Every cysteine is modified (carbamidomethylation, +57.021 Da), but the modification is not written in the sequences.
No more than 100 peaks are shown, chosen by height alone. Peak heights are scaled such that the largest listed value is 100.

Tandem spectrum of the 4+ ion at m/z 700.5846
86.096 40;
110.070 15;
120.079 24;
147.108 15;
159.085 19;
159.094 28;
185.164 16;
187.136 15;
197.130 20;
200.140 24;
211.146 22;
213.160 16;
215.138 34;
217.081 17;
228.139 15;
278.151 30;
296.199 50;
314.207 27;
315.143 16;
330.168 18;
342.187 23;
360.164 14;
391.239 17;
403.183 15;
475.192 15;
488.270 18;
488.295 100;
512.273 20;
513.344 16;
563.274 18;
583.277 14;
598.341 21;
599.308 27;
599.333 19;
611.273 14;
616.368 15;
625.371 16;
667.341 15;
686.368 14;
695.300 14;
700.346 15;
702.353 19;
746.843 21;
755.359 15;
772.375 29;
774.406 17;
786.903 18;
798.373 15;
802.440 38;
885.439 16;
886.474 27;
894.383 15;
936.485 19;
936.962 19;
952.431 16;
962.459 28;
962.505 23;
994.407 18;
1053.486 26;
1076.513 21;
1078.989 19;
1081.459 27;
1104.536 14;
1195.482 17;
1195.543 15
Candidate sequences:
1) LTVIDTPGFGDHINNENCWQPIMK - 90%
Modifications: only the fixed ones | Theoretical neutral mass: 2798.3156 Da | Mass error: -2.3 ppm | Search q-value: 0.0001 | Source protein: Septin-9 (SEPTIN9, Q9UHD8) | Position in protein: 358-381 | Species: Homo sapiens | Measured neutral mass: 2798.309 Da
Fragment matches:
ion	m/z
y4	488.295
b3-H2O	296.199
immonium L/I	86.096
y6	802.440
b2	215.138
y2	278.151
immonium W	159.094
y7	962.459
b3	314.207
immonium F	120.079
int PIM	342.187
y8	1076.513
b2-H2O	197.130
y5-NH3	599.333
y18++	1078.989
int IDT	330.168
y3	391.239
immonium H	110.070

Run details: Sampled organism(s): Homo sapiens. The proteins underwent trypsin digestion. What were the spectra measured on? TripleTOF 5600.